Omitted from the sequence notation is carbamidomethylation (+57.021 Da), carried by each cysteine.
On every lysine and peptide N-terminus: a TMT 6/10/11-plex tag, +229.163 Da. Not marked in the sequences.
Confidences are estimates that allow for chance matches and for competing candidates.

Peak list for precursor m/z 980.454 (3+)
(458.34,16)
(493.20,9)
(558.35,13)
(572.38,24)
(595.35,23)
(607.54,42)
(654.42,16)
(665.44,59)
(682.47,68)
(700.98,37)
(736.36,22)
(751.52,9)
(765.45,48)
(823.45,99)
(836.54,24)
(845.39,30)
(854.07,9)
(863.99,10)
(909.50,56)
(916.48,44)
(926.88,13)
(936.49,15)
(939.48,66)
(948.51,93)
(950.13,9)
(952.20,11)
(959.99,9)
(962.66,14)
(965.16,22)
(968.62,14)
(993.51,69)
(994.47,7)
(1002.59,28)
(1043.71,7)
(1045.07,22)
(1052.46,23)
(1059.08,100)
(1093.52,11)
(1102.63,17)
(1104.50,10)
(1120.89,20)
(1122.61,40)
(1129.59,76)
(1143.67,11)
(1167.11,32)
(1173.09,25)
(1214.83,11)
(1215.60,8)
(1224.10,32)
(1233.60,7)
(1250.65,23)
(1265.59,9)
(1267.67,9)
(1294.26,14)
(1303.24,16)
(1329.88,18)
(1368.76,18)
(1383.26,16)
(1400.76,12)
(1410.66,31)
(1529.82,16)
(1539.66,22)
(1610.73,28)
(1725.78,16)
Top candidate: VEHSPGPPLADAECQEGLSENSACR (0.99)
Modifications: only the fixed ones | Molecular formula: C117[13C]4H192N35[15N]O45S2 | Backbone bonds with an ion: 20 of 24 | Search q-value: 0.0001 | Protein: GON-4-like protein (GON4L, Q3T8J9) | Residues the ladder does not order: V1-E2, P5-G6, P7-L9
Assigned peaks: 458.34 [b2], 493.20 [y4], 572.38 [b9^2], 595.35 [b3], 607.54 [y5], 654.42 [a4], 665.44 [b11^2], 682.47 [b4], 700.98 [b12^2], 736.36 [y6], 751.52 [a5], 765.45 [b13^2], 823.45 [y7], 836.54 [b6], 845.39 [b14^2], 909.50 [b15^2], 936.49 [y8], 965.16 [b16-H2O^2], 993.51 [y9], 994.47 [y9+i], 1002.59 [b17^2], 1043.71 [y19-H2O^2], 1052.46 [y19^2], 1059.08 [b18^2], 1102.63 [b19^2], 1104.50 [y10-H2O], 1122.61 [y10], 1129.59 [y21^2], 1143.67 [b9], 1167.11 [b20^2], 1173.09 [y22^2], 1214.83 [b10], 1224.10 [b21^2], 1233.60 [y11-NH3], 1250.65 [y11], 1267.67 [b22^2], 1294.26 [b23-H2O^2], 1303.24 [b23^2], 1329.88 [b11], 1383.26 [b24^2], 1400.76 [b12], 1410.66 [y12], 1529.82 [b13], 1539.66 [y13], 1610.73 [y14], 1725.78 [y15]

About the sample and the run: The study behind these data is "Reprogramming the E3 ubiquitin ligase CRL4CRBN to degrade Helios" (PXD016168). Origin (species): Homo sapiens. Conditions of this sample: run type: fraction series; strain: Jurkat; material: cells; health: T-cell acute lymphoblastic leukemia cell line; time: 4 hours; tmt channels: vehicle (DMSO) x3, ALV1 1 µM, ALV2 1 µM; fraction: 14. Digested with trypsin. Spectra from Orbitrap Fusion Lumos, fragmentation method CID. MS2 resolution: low (0.5 m/z tolerance).